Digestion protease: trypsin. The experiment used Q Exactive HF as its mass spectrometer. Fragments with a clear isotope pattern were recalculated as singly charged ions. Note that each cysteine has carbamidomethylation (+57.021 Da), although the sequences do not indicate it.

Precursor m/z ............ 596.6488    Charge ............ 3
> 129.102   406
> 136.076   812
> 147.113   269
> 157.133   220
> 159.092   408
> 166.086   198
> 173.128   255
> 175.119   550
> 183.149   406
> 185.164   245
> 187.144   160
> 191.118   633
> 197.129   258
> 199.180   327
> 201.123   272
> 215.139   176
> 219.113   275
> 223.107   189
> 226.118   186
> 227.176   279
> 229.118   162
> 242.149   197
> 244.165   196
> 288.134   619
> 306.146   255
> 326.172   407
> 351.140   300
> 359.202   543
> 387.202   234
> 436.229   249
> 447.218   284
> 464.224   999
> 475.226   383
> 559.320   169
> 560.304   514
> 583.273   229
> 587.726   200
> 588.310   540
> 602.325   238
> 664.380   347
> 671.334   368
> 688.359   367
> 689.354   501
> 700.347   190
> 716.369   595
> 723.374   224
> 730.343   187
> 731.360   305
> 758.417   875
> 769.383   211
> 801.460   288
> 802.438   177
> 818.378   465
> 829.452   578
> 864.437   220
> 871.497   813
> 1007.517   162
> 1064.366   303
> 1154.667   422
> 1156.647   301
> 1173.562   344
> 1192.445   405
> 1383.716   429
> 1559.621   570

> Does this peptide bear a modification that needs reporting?
No, none.

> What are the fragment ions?
147.113 y1+
447.218 y4+
560.304 y5+
688.359 y6+
801.460 y7+
1173.562 y10+
1383.716 y12+
219.113 b2+
306.146 b3+
129.102 y1-H2O+
201.123 y2-NH3+
671.334 y6-NH3+
288.134 b3-H2O+
387.202 b4-H2O+
191.118 a2+
326.172 internal-PLD
583.273 internal-PLDEQ

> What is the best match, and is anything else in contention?
AFSVPLDEQLQLDNAK, 90%

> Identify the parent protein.
Chitin synthase (SMACR_03109, A0A8S8ZZ70), residues 687 to 702.

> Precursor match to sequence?
The m/z calculates to 596.6440, so the error is +8.1 ppm.

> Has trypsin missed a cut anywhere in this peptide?
No missed cleavages.